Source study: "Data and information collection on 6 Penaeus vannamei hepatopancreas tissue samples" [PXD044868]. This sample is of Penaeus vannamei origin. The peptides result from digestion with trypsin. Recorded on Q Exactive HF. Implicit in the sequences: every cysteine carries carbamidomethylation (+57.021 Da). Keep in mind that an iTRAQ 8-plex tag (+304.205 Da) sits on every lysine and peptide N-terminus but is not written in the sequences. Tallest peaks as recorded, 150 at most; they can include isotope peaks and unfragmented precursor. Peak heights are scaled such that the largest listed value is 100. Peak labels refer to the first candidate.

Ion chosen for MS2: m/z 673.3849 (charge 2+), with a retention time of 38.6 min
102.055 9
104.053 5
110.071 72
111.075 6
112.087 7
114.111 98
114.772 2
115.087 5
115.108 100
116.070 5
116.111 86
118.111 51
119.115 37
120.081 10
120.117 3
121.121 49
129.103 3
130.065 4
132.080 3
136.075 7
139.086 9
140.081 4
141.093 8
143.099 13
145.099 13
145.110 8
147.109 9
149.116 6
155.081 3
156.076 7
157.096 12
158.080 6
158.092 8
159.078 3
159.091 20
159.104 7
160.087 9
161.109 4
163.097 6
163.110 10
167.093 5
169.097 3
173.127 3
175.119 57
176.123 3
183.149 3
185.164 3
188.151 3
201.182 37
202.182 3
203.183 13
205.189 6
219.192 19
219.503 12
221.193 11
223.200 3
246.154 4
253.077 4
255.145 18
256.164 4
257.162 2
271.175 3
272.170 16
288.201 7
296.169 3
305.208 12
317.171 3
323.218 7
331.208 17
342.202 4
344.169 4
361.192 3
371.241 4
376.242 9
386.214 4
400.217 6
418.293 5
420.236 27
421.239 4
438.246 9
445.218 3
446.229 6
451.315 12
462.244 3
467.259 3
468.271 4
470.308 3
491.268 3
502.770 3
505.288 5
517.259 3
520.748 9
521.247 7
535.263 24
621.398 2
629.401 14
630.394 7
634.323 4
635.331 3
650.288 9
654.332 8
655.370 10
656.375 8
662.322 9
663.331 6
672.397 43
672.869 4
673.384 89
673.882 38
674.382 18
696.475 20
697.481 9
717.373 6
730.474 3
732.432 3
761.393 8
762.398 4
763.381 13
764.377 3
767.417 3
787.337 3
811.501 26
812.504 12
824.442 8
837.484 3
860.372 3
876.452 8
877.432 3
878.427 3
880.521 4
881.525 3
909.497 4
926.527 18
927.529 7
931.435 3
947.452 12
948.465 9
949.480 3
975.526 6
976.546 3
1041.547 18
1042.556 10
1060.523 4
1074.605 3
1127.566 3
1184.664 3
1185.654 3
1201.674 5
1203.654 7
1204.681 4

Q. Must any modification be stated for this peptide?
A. Yes, deamidation on N2.

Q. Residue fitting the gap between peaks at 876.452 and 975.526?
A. For a gap of 99.074, the match is valine (V), with residue mass 99.068.

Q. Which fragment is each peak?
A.
175.119,y1 +R
272.170,y2 +P
371.241,y3 +V
470.308,y4 +V
696.475,y6 +LI
811.501,y7 +D
926.527,y8 +N[+0.9840]
420.236,b1 +D
535.263,b2 +N[+0.9840]
650.288,b3 +D
763.381,b4 +L
876.452,b5 +I
975.526,b6 +V
1074.605,b7 +V
158.092,y1-NH3
255.145,y2-NH3
909.497,y8-NH3
517.259,b2-H2O
673.384,parent 2+
342.202,internal DLI
112.087,R-NH3 immonium
114.111,reporter
115.108,reporter
116.111,reporter
118.111,reporter
119.115,reporter
120.117,reporter
121.121,reporter
176.123,y1 iso1
421.239,b1 iso1
673.882,parent 2+ iso1
674.382,parent 2+ iso2
697.481,y6 iso1
812.504,y7 iso1
927.529,y8 iso1

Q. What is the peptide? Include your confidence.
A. DN[+0.9840]DLIVVPR
ID confidence: 99%
Could also be: -

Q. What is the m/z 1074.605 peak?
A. Peak at m/z 1074.605, assigned b7: the first 7 residues (DNDLIVV), charge 1+.

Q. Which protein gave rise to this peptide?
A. Ras suppressor protein 1 (C7M84_008395, A0A423T9Q5), residues 167 to 175.

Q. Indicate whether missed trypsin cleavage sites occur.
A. No site was missed.

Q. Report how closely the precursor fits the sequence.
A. Against the calculated m/z of 673.3851, the error is -0.3 ppm.